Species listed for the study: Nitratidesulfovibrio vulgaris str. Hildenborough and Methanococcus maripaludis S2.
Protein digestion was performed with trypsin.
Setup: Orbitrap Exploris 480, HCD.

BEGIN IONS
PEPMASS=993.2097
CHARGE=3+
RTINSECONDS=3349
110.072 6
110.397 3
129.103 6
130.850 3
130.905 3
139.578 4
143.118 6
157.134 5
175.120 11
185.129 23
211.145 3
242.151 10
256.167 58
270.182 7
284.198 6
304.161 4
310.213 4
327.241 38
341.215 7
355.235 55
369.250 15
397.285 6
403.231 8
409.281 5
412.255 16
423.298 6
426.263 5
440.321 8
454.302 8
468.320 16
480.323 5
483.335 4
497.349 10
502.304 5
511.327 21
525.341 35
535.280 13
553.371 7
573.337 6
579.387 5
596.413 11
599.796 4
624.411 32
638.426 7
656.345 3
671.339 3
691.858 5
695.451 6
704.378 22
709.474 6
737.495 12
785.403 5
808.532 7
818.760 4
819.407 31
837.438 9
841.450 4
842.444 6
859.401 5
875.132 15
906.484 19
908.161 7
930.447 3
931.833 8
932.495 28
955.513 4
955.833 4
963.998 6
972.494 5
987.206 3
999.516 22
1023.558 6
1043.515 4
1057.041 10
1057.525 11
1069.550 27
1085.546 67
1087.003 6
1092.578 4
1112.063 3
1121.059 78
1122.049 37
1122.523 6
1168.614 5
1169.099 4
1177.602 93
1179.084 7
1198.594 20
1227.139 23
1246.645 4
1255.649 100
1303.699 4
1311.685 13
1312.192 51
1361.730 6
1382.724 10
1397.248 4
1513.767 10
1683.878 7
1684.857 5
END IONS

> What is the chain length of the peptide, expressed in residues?
29 residues in total.

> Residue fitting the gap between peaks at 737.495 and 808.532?
The spacing comes out at 71.037. That corresponds to alanine (A), residue mass 71.037.

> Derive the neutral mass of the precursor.
2976.607 Da = 3 × (m/z − 1.00728).

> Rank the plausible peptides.
- LAAVLGVLAGDADKGLMALEHIDMAVVER (99%)

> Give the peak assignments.
175.120 → y(1)+
304.161 → y(2)+
403.231 → y(3)+
502.304 → y(4)+
573.337 → y(5)+
704.378 → y(6)+
819.407 → y(7)+
932.495 → y(8)+
1069.550 → y(9)+
535.280 → y(9)++
1198.594 → y(10)+
599.796 → y(10)++
1311.685 → y(11)+
656.345 → y(11)++
1382.724 → y(12)+
691.858 → y(12)++
1513.767 → y(13)+
1683.878 → y(15)+
842.444 → y(15)++
906.484 → y(16)++
963.998 → y(17)++
999.516 → y(18)++
1057.041 → y(19)++
1085.546 → y(20)++
1121.059 → y(21)++
1177.602 → y(22)++
1227.139 → y(23)++
1255.649 → y(24)++
1312.192 → y(25)++
1361.730 → y(26)++
1397.248 → y(27)++
931.833 → y(27)+++
955.513 → y(28)+++
185.129 → b(2)+
256.167 → b(3)+
355.235 → b(4)+
468.320 → b(5)+
525.341 → b(6)+
624.411 → b(7)+
737.495 → b(8)+
808.532 → b(9)+
1023.558 → b(21)++
1112.063 → y(21)-H2O++
1169.099 → y(22)-NH3++
1246.645 → y(24)-H2O++
157.134 → a(2)+
327.241 → a(4)+
497.349 → a(6)+
596.413 → a(7)+
987.206 → p-H2O+++
242.151 → int. AAV
270.182 → int. VLG
284.198 → int. AVL
369.250 → int. VLGV
110.072 → imm H